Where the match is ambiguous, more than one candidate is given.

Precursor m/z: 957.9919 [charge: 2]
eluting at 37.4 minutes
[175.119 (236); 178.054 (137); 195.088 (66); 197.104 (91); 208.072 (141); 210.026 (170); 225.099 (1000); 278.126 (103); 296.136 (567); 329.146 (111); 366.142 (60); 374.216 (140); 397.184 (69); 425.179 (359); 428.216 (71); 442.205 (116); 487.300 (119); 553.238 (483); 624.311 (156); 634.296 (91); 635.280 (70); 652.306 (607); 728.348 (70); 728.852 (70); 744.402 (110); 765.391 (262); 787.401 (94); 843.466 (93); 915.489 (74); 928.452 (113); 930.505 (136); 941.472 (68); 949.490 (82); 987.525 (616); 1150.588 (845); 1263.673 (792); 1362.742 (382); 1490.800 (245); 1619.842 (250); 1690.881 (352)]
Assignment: SHAEQVIYGSVQEIAQR [0.99]
Modified residues: none; Chemical formula: C82H131N25O28; Monoisotopic mass: 1913.9595 Da; Precursor error: +5.1 ppm; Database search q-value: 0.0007; Source protein: Protease HtpX homolog (htpX, A0A0S4KUW9); Protein's organism: Candidatus Nitrospira
Fragment ions:
175.119: y1
197.104: a2
225.099: b2
278.126: b3-H2O
296.136: b3
329.146: internal AEQ
374.216: y3
397.184: a4
425.179: b4
428.216: internal AEQV
487.300: y4
553.238: b5
624.311: a6
634.296: b6-H2O
635.280: b6-NH3
652.306: b6
744.402: y6
765.391: b7
843.466: y7
928.452: b8
930.505: y8
987.525: y9
1150.588: y10
1263.673: y11
1362.742: y12
1490.800: y13
1619.842: y14
1690.881: y15

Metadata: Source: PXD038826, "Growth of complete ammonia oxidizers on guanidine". Taxon: Candidatus Nitrospira inopinata. Cleavage enzyme: trypsin. Note that the data were acquired on Q Exactive HF with HCD fragmentation.